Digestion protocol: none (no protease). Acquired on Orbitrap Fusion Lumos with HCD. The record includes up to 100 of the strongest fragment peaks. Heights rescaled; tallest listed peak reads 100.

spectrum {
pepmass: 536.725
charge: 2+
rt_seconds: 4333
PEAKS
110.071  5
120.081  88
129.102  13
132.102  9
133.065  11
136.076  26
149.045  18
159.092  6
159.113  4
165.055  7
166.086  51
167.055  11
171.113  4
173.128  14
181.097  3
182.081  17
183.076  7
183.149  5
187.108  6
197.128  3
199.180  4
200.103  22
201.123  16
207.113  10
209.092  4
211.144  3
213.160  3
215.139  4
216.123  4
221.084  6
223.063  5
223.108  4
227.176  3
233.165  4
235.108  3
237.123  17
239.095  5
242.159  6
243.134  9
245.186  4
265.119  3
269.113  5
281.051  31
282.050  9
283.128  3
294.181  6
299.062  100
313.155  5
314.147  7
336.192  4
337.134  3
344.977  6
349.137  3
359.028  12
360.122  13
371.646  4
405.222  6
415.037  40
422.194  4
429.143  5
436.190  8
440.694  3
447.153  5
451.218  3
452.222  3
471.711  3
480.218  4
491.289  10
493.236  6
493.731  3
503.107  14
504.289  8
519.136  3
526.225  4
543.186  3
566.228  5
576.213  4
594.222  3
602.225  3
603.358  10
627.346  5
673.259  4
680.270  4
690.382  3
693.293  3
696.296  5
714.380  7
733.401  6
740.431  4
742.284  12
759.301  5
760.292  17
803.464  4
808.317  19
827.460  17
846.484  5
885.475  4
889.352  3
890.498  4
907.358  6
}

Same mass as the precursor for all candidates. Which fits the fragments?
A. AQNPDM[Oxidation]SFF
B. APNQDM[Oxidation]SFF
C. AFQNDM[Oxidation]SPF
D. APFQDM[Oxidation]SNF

The answer is A. The b and y ion matches total 9 for A, 6 for B, 2 for C and 2 for D.

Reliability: high, 99%
Peak labels: 120.081 (imm. F), 166.086 (y(1)), 200.103 (b(2)), 760.292 (b(7)), 360.122 (int PDM[Oxidation]), 742.284 (b(7)-H2O), 183.076 (b(2)-NH3), 314.147 (b(3)), 907.358 (b(8)), 759.301 (y(6)), 447.153 (int PDM[Oxidation]S), 696.296 (b(7)-CH4SO), 313.155 (y(2)), 526.225 (b(5)), 673.259 (b(6)), 594.222 (int PDM[Oxidation]SF), 889.352 (b(8)-H2O)